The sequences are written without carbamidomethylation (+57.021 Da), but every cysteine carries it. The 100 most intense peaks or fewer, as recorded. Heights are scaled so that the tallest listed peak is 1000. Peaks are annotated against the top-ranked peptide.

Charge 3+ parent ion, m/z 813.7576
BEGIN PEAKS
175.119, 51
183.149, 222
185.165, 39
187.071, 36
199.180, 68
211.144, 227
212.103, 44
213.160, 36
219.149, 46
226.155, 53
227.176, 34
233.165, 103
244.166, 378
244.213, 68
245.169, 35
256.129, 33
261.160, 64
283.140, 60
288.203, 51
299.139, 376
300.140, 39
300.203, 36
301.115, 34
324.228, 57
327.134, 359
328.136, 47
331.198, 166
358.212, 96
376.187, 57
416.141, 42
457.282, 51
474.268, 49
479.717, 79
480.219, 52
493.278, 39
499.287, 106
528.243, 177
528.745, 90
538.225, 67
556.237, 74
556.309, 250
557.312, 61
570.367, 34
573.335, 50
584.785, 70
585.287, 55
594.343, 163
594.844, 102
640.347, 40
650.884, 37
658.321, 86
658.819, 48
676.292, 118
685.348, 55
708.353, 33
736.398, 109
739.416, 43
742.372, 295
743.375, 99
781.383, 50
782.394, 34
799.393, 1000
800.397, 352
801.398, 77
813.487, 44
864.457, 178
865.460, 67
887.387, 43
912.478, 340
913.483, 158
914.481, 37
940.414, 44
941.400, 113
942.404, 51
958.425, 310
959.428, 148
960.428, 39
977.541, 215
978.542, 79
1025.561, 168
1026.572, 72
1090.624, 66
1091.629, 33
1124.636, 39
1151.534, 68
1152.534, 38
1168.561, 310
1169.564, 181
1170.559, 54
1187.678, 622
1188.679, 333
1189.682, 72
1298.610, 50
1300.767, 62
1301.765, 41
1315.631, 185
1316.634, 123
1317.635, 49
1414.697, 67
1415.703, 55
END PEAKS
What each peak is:
- int(PL-CO), 183.149
- int(VL-CO), 185.165
- int(DA), 187.071
- int(LL-CO), 199.180
- int(PL), 211.144
- int(PN), 212.103
- int(VL), 213.160
- y2-H2O, 226.155
- int(LL), 227.176
- a2, 233.165
- y2, 244.166
- y2 iso1, 245.169
- int(PAS), 256.129
- b2, 261.160
- int(PNA), 283.140
- int(DAN), 301.115
- y3, 331.198
- int(PLF), 358.212
- b3, 376.187
- int(DAND), 416.141
- int(PLFV), 457.282
- int(PNAPL), 493.278
- y5, 499.287
- y6, 556.309
- y6 iso1, 557.312
- int(PLFVL), 570.367
- int(PNAPLF), 640.347
- b6, 676.292
- y7, 685.348
- y8, 742.372
- y8 iso1, 743.375
- y9-H2O, 781.383
- y9, 799.393
- y9 iso1, 800.397
- y9 iso2, 801.398
- b8, 887.387
- y10, 912.478
- y10 iso1, 913.483
- y10 iso2, 914.481
- b9-H2O, 940.414
- b9-NH3, 941.400
- b9-NH3 iso1, 942.404
- b9, 958.425
- b9 iso1, 959.428
- b9 iso2, 960.428
- y11, 1025.561
- y11 iso1, 1026.572
- y12, 1124.636
- b11-NH3, 1151.534
- b11-NH3 iso1, 1152.534
- b11, 1168.561
- b11 iso1, 1169.564
- b11 iso2, 1170.559
- b12-NH3, 1298.610
- b12, 1315.631
- b12 iso1, 1316.634
- b12 iso2, 1317.635
- b13, 1414.697
- b13 iso1, 1415.703
Best candidate: FLDANDPNAPLFVLLGGEGPASPK
How sure: high, 99%
PTMs: none
Chemical formula: C112H171N27O34
Precursor error: +1.1 ppm
Explained intensity: 62%
From protein: Serine carboxypeptidase (S28) family protein (EHI_068090, C4LU03)
Location: 67-90
Species: Entamoeba histolytica
Probable co-eluting peptide: YYLPIIQYVGELR [z=2] - y1 175.119, y2 288.203, b2 327.134, y4 474.268, y5 573.335, y6 736.398, y7 864.457, y8 977.541, y9 1090.624, y10 1187.678, y11 1300.767

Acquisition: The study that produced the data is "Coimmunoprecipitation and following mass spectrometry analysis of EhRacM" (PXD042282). Species of origin: Entamoeba histolytica HM-1:IMSS. The study asks which proteins bind the Rho small GTPase EhRacM, a negative regulator of macropinocytosis in Entamoeba histolytica. HA-tagged EhRacM and an empty HA vector (mock) were expressed in trophozoites, crosslinked, and immunoprecipitated with anti-HA. Three independent co-IP pairs were analysed by shotgun proteomics. Sample details: strain: HM-1:IMSS; material: trophozoites; genotype: empty vector (pEhEx-HA mock); treatment: DSP crosslinking; medium: BIS medium; extract: anti-HA co-immunoprecipitation eluate. The proteins underwent trypsin digestion. Spectra from Orbitrap Fusion Lumos.